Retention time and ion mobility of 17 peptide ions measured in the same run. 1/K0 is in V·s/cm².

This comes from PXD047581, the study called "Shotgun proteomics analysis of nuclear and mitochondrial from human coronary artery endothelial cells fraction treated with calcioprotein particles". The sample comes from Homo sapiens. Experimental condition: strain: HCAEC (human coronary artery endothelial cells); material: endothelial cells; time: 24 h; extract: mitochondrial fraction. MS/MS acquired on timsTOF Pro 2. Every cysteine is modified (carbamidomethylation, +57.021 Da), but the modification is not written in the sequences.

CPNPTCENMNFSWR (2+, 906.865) RT 29.2 min; 1/K0 = 1.071
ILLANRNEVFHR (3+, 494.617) RT 17.3 min; 1/K0 = 0.796
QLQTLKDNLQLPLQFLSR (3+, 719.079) RT 47.3 min; 1/K0 = 0.886
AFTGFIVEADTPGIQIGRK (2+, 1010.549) RT 40.0 min; 1/K0 = 1.261
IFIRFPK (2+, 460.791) RT 24.8 min; 1/K0 = 0.836
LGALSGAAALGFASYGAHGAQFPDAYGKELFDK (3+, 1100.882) RT 45.7 min; 1/K0 = 1.237
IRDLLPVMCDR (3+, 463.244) RT 28.5 min; 1/K0 = 0.746
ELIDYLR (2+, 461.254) RT 31.6 min; 1/K0 = 0.824
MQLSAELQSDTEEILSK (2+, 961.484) RT 43.0 min; 1/K0 = 1.171
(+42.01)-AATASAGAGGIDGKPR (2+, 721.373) RT 13.1 min; 1/K0 = 1.075
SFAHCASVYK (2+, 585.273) RT 9.8 min; 1/K0 = 0.908
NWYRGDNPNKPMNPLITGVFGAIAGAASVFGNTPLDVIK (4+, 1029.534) RT 54.3 min; 1/K0 = 1.059
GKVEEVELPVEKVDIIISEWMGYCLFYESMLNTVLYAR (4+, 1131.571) RT 54.6 min; 1/K0 = 1.041
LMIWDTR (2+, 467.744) RT 29.3 min; 1/K0 = 0.815
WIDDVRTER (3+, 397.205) RT 14.3 min; 1/K0 = 0.738
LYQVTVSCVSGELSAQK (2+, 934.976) RT 32.0 min; 1/K0 = 1.135
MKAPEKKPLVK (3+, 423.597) RT 7.4 min; 1/K0 = 0.766